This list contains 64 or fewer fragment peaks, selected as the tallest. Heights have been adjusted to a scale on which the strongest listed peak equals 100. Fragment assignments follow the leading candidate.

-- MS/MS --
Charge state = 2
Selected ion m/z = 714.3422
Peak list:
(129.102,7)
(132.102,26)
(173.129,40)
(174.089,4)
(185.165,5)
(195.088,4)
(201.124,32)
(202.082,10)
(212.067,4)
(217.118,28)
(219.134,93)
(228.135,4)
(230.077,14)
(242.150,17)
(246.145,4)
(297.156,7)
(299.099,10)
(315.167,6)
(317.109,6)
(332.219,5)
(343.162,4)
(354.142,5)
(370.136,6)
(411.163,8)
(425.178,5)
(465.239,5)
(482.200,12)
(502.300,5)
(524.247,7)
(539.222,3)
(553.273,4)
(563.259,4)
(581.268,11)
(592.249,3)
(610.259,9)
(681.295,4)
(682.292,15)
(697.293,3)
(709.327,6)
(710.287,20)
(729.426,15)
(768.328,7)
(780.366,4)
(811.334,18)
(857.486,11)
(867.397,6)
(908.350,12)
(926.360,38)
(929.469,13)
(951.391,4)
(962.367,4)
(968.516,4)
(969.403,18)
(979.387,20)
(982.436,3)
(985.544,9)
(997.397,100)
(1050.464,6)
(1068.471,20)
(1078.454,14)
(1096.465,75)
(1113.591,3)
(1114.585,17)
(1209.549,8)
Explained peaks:
  132.102 y1 +L
  219.134 y2 +S
  332.219 y3 +I
  230.077 b2 +DN
  317.109 b3 +S
  710.287 b7
  811.334 b8 +T
  926.360 b9 +D
  997.397 b10 +A
  1096.465 b11 +V
  1209.549 b12 +I
  201.124 y2-H2O
  212.067 b2-H2O
  299.099 b3-H2O
  370.136 b4-H2O
  908.350 b9-H2O
  979.387 b10-H2O
  1078.454 b11-H2O
  202.082 a2
  682.292 a7
  969.403 a10
  1068.471 a11
  195.088 internal GH
  354.142 internal HTD
  411.163 internal GHTD
  425.178 internal HTDA
Call: DNSAQGHTDAVISL, probability 99%
Formula: C58H94N18O24; Calculated monoisotopic mass: 1426.6688 Da; Error: +0.7 ppm; Bond coverage: 9 of 13; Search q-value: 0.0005; From protein: WD_REPEATS_REGION domain-containing protein (pwp-1, Q9NAQ2); Residues: 239-252; Stretches of unproven order: D1-N2, A4-H7

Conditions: organism=Caenorhabditis elegans. Meiotic nuclei isolated from young adults; anti-HA immunoprecipitation of SYP-4::HA, SDS-PAGE, in-gel trypsin or chymotrypsin digestion; nanoLC C18 (HSS T3) coupled to Orbitrap Fusion Lumos, positive mode, data-dependent MS/MS; Mascot search with phospho (STY). The sample: strain: syp-4::ha(ie29); gfp::cosa-1(meIs8); genotype: HA-tagged SYP-4, GFP-tagged COSA-1; material: meiotic nuclei from germline; time: young adult (48 hours after L1); medium: peptone-enriched nematode growth medium with E. coli OP50; treatment: bait: anti-HA antibody (SYP-4::HA); extract: anti-HA immunoprecipitation, in-gel digestion. Digest: chymotrypsin.